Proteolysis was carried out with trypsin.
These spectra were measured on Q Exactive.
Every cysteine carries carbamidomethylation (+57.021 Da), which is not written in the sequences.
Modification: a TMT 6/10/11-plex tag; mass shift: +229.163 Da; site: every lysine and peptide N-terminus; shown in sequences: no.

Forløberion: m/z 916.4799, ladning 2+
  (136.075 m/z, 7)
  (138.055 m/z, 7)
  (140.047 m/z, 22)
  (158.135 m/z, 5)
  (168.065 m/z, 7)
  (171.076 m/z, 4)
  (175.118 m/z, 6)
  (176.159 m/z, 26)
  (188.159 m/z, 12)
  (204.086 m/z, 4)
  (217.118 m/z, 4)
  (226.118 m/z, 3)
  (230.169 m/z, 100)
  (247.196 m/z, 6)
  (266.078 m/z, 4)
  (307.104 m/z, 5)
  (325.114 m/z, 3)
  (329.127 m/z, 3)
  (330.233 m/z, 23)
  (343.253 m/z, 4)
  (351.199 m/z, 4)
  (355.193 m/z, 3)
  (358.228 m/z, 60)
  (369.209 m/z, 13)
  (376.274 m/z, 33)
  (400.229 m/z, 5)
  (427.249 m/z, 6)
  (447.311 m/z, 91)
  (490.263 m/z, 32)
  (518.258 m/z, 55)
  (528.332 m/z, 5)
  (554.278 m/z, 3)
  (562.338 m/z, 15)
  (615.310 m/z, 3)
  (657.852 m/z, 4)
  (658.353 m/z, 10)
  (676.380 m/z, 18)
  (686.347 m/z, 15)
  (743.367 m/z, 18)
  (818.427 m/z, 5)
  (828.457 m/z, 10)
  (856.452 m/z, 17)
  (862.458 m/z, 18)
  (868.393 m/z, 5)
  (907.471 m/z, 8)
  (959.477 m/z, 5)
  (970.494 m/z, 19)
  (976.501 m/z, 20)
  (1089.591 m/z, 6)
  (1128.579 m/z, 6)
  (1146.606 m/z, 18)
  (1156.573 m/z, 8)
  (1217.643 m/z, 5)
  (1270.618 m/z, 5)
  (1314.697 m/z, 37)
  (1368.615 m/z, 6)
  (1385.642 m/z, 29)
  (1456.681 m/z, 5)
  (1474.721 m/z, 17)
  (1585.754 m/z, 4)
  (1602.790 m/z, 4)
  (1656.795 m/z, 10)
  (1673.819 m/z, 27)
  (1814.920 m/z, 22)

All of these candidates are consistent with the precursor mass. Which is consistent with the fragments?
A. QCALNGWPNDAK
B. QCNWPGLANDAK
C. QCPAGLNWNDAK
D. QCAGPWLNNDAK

C

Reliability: 0.99
Annotation:
226.118 → internal PAG
230.169 → intact tag
329.127 → internal CPA
330.233 → a1
358.228 → b1
376.274 → y1
447.311 → y2
490.263 → a2
518.258 → b2
562.338 → y3
615.310 → b3
657.852 → y10(2+)
658.353 → a4
676.380 → y4
686.347 → b4
743.367 → b5
828.457 → a6
856.452 → b6
862.458 → y5
907.471 → prec-H2O(2+)
959.477 → y6-NH3
970.494 → b7
976.501 → y6
1089.591 → y7
1128.579 → a8
1146.606 → y8
1156.573 → b8
1217.643 → y9
1270.618 → b9
1314.697 → y10
1368.615 → b10-NH3
1385.642 → b10
1456.681 → b11
1474.721 → y11